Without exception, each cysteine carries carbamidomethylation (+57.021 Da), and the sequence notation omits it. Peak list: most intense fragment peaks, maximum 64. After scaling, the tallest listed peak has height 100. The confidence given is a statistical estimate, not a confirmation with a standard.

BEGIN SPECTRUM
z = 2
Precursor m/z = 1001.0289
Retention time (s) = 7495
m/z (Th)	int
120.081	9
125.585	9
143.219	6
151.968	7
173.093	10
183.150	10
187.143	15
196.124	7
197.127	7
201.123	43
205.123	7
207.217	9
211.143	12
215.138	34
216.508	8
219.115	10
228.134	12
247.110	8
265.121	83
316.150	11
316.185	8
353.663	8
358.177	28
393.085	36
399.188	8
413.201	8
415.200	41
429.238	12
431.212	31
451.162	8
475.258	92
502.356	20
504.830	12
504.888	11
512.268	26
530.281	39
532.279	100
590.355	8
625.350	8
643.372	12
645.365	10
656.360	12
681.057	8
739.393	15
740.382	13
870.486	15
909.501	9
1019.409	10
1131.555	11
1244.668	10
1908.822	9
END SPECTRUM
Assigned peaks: y(2) = 265.12, y(4) = 475.26, y(5) = 532.28, y(6) = 645.37, y(12) = 1131.56, y(13) = 1244.67, b(2) = 215.14, b(3) = 316.19, b(4) = 431.21, b(5) = 530.28, b(6) = 643.37, b(8) = 870.49, y(2)-CH4SO = 201.12, y(2)-H2O = 247.11, b(2)-H2O = 197.13, b(4)-H2O = 413.20, b(5)-H2O = 512.27, b(6)-H2O = 625.35, b(7)-H2O = 739.39, b(7)-NH3 = 740.38, b(9)-H2O = 909.50, a(2) = 187.14, PL-CO internal = 183.15, PL internal = 211.14, IN internal = 228.13, TDV internal = 316.15, PLM[Oxidation] internal = 358.18, GPLM[Oxidation] internal = 415.20
Sequences that fit:
1. TITDVINIGIGGSDLGPLM[Oxidation]V - almost certain, 99%
PTMs: oxidation on M19
Chemical formula: C87H149N21O30S
Monoisotopic mass: 2000.0500 Da
Precursor mass error: -3.4 ppm
Backbone bonds with an ion: 11 of 19
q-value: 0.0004
Taxon: Homo sapiens
Observed mass: 2000.043 Da
Peptide ends: one end was not made by the enzyme
Residues the ladder does not order: T1-I2, G9-D14, P17-L18, M19-V20

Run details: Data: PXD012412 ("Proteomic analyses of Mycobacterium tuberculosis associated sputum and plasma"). Organisms in this study: Mycobacterium tuberculosis and Homo sapiens. The sample: extract: FASP tryptic digest. The proteins underwent trypsin digestion. Instrument: Q Exactive, HCD.